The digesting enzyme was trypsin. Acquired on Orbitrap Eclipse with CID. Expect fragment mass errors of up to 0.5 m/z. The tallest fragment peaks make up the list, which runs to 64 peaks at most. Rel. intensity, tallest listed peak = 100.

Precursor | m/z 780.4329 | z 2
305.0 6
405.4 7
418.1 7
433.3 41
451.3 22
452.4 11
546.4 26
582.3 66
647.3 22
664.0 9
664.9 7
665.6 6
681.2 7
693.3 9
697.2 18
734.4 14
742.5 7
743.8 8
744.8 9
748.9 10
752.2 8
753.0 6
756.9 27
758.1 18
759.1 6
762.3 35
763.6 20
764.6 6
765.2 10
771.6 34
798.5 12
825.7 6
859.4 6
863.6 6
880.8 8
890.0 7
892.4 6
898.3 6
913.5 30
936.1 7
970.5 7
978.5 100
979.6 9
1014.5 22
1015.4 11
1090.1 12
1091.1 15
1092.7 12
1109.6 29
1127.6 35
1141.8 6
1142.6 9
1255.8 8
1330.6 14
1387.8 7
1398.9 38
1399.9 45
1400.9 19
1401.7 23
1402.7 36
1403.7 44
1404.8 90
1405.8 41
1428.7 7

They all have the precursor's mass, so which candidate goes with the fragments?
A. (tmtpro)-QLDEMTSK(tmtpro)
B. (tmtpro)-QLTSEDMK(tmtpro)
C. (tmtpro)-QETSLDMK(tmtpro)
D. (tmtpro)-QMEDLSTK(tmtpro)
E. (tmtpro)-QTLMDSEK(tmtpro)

(B)

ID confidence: 0.99
Labelled peaks:
433.3 b1
451.3 y1
546.4 b2
582.3 y2
647.3 b3
734.4 b4
771.6 p-H2O++
863.6 b5
913.5 y5
978.5 b6
979.6 b6 M+1
1014.5 y6
1015.4 y6 M+1
1109.6 b7 or y7-H2O
1127.6 y7